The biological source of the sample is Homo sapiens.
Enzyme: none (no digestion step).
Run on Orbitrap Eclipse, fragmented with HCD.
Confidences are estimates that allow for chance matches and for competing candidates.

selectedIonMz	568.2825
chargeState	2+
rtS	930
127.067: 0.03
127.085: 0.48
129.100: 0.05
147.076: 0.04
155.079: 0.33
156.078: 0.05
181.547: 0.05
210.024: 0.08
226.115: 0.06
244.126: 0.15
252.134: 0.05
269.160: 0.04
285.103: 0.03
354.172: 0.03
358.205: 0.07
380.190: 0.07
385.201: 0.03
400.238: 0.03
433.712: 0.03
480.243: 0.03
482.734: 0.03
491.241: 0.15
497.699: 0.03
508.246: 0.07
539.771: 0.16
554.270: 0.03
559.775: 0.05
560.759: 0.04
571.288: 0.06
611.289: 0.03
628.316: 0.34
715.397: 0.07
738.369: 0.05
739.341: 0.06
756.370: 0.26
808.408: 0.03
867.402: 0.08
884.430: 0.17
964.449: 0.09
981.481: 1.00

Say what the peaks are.
147.076 y1 +Q, 244.126 y2 +P, 571.288 y5 +GNR, 628.316 y6 +G, 756.370 y7 +Q, 884.430 y8 +Q, 981.481 y9 +P, 491.241 y9^2, 539.771 y10^2 +P, 155.079 b2 +GP, 252.134 b3 +P, 380.190 b4 +Q, 508.246 b5 +Q, 226.115 y2-H2O, 554.270 y5-NH3, 611.289 y6-NH3, 739.341 y7-NH3, 867.402 y8-NH3, 964.449 y9-NH3, 482.734 y9-NH3^2, 127.085 a2, 559.775 precursor-NH3^2, 354.172 internal-PQQ

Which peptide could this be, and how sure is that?
* GPPQQGGNRPQ - confident